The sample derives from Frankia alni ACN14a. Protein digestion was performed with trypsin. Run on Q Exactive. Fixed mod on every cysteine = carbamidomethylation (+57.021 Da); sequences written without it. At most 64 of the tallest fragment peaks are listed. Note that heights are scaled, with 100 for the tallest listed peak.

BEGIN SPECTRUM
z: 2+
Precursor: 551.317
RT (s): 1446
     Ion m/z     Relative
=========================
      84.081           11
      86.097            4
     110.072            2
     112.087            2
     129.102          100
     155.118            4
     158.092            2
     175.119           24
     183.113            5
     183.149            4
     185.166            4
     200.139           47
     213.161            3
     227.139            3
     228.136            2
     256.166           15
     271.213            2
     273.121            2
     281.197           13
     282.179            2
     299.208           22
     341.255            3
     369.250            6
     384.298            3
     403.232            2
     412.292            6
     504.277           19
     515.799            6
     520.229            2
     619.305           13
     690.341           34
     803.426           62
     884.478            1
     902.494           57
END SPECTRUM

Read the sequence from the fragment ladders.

The precursor, m/z 551.317 with charge state 2+, has neutral mass 1100.619 Da.

y series (read from the C-terminus; start 19.018, water plus a proton):
y1 175.119: +156.101 = R
y3 403.232: +228.113 = a gap that could be D + L/I, or E + V, or M + P
y4 504.277: +101.045 = T
y5 619.305: +115.028 = D
y6 690.341: +71.036 = A
y7 803.426: +113.085 = L/I
y8 902.494: +99.068 = V
MH+ minus the last y ion: 199.13 = a gap that could be A + K

b ladder from the N-terminus, baseline proton = 1.007:
b2 200.139: +199.132 = a gap that could be A + K
b3 299.208: +99.069 = V
b4 412.292: +113.084 = L/I

What the steps support is <199.132>VLADT<228.113>R; they leave the rest open. Each L may be isoleucine.

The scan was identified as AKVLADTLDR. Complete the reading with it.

199.132 = AK (calculated 199.132)
228.113 = LD (calculated 228.111)
Its calculated mass is 1100.619 Da, and the precursor gives 1100.619.

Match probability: 99%
Ion assignments:
y1 +R	175.12
y3 +LD	403.23
y4 +T	504.28
y5 +D	619.31
y6 +A	690.34
y7 +L	803.43
y8 +V	902.49
y9++ +K	515.80
b2 +AK	200.14
b3 +V	299.21
b4 +L	412.29
y1-NH3	158.09
y2-NH3	273.12
y8-H2O	884.48
b2-NH3	183.11
b3-H2O	281.20
b3-NH3	282.18
a3	271.21
a4	384.30
internal VL-CO	185.17
internal VL	213.16
internal KVL	341.26
immonium K-NH3	84.08
immonium L/I	86.10
immonium R-NH3	112.09